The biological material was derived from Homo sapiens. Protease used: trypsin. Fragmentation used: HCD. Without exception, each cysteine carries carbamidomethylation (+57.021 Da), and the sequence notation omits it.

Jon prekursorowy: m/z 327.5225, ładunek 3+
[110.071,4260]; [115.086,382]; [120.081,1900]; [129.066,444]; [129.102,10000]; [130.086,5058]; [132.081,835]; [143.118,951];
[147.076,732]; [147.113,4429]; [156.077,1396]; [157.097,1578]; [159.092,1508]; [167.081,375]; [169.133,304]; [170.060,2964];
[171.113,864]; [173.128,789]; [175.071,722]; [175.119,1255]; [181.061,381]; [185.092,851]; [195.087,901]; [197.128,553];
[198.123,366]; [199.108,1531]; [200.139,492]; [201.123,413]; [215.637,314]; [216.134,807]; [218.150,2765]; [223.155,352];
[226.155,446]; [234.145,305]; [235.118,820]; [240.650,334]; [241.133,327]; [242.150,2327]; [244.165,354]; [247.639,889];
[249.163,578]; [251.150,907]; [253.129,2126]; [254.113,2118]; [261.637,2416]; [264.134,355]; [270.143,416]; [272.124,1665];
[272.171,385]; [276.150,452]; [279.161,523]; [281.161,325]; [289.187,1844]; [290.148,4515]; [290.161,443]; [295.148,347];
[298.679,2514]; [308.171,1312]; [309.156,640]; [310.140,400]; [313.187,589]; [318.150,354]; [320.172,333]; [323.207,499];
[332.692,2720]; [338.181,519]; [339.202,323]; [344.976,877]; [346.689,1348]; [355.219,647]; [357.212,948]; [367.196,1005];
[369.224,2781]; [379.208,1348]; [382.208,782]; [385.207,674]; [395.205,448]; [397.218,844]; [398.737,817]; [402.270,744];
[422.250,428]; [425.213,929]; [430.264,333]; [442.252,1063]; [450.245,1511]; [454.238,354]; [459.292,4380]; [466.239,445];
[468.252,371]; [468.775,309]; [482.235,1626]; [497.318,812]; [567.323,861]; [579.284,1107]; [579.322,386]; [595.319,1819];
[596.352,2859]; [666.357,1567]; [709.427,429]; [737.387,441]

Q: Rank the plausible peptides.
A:
1. PSSLHGLAAK - 99%

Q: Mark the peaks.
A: 110.071 imm(H); 129.102 y1-H2O; 130.086 y1-NH3; 143.118 int. GL-CO; 147.076 int. SS-CO; 147.113 y1; 157.097 a2; 167.081 b2-H2O; 171.113 int. GL; 175.071 int. SS; 185.092 b2; 195.087 int. HG; 200.139 y2-H2O; 201.123 y2-NH3; 218.150 y2; 223.155 int. LH-CO; 242.150 int. GLA; 251.150 int. LH; 254.113 b3-H2O; 261.637 b5(2+); 272.124 b3; 289.187 y3; 290.148 b6(2+); 298.679 y6(2+); 308.171 int. LHG; 313.187 int. GLAA; 320.172 int. SLH-H2O; 338.181 int. SLH; 346.689 b7(2+); 355.219 y7(2+); 357.212 a4; 367.196 b4-H2O; 379.208 int. HGLA; 382.208 b8(2+); 385.207 b4; 395.205 int. SLHG; 398.737 y8(2+); 402.270 y4; 425.213 int. SSLH; 442.252 y9(2+); 459.292 y5; 579.284 b6; 579.322 y6-NH3; 596.352 y6; 709.427 y7

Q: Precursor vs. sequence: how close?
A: Referenced to the computed m/z of 327.5223, the error is +0.6 ppm.

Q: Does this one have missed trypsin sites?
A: No.